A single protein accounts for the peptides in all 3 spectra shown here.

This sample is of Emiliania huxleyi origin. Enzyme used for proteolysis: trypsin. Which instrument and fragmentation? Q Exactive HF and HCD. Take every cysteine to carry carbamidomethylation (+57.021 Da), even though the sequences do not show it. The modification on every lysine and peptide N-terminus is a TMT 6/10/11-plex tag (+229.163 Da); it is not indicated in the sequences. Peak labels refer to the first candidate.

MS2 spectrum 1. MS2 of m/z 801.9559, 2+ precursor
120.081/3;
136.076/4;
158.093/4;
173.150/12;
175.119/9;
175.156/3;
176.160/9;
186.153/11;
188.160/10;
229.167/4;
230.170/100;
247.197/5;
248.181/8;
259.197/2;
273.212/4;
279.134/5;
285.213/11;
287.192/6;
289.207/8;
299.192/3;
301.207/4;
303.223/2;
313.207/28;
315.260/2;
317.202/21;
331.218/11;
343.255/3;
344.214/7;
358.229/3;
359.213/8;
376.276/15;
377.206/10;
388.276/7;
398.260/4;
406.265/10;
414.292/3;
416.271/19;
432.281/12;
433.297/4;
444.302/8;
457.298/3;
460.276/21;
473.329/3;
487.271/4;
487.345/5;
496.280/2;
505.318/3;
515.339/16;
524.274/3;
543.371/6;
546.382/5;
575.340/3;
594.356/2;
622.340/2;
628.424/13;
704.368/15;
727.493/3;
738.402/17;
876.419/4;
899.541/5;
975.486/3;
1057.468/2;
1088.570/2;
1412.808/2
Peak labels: whole tag 230.170; b1 317.202; b2 416.271; b3 515.339; y7 704.368; b4 628.424; y1 175.119; a1 289.207; a2 388.276; b7 899.541; a3 487.345; y1-NH3 158.093; y9 876.419; b2-H2O 398.260; b5 727.493; y10 975.486; y11 1088.570
Peptide: SVVLVGDVGGTNTR, probability 99%

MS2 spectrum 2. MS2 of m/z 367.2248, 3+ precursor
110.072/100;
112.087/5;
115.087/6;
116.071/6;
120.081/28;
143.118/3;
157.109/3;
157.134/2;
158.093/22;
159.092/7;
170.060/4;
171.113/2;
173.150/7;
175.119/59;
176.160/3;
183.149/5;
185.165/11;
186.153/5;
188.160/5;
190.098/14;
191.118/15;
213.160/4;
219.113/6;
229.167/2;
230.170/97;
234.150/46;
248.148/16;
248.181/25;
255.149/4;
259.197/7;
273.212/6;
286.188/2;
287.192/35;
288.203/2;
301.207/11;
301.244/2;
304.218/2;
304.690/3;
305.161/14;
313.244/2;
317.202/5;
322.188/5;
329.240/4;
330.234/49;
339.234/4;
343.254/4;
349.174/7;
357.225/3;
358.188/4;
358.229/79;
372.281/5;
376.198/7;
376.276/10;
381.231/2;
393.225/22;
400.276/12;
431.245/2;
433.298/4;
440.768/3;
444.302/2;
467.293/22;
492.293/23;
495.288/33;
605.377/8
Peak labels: Imm-H 110.072; whole tag 230.170; b2 358.229; y1 175.119; a2 330.234; b1 287.192; b3 495.288; Imm-F 120.081; y4 492.293; a3 467.293; y3 393.225; y1-NH3 158.093; b3++ 248.148; internal-AF-CO 191.118; y2-NH3 305.161; internal-LV-CO 185.165; y5 605.377; y3-NH3 376.198; a1 259.197; internal-AF 219.113; y2 322.188; Imm-R-NH3 112.087; internal-LV 213.160; y1-H2O 157.109; internal-VA-CO 143.118; b4++ 304.690; internal-VA 171.113
Peptide: GAHLVAFR, probability 99%

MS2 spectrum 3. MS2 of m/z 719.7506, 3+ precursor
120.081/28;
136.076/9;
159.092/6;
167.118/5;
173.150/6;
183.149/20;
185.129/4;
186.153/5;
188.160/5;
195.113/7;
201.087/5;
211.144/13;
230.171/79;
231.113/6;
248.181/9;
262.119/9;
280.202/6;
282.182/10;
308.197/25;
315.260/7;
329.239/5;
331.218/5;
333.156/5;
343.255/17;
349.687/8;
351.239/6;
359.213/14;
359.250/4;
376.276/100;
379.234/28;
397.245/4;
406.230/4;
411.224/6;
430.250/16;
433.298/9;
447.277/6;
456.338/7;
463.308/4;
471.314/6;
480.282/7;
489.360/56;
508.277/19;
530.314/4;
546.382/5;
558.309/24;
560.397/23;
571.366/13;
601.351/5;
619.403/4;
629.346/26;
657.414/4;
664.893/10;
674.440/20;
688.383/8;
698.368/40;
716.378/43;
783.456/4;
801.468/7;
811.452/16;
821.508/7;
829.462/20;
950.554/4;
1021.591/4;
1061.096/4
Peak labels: y1 376.276; whole tag 230.171; y2 489.360; b5 716.378; b5-H2O 698.368; internal-PPLA 379.234; Imm-F 120.081; b4 629.346; internal-LPP 308.197; b3 558.309; y3 560.397; y4 674.440; internal-LP-CO 183.149; b6 829.462; internal-PPLAE 508.277; b2 430.250; b6-H2O 811.452; b1 359.213; internal-LP 211.144; y10++ 664.893; internal-PLA 282.182; internal-FN 262.119; a5 688.383; internal-PP 195.113; a6 801.468; y5 821.508; internal-PLAE 411.224; a1 331.218; internal-AE 201.087; internal-FNA 333.156; a4 601.351; internal-PP-CO 167.118; a3 530.314; y4-NH3 657.414; y7 1021.591; internal-LA 185.129; y6 950.554; y1-NH3 359.250
Peptide: EAQASLPPLAEFNAIK, probability 99%

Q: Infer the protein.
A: Glucokinase (EMIHUDRAFT_464599, R1BWK2).

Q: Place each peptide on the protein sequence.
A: GAHLVAFR (337-344), SVVLVGDVGGTNTR (383-396), EAQASLPPLAEFNAIK (751-766).

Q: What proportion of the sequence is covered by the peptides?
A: 38 of 861 residues covered (4%).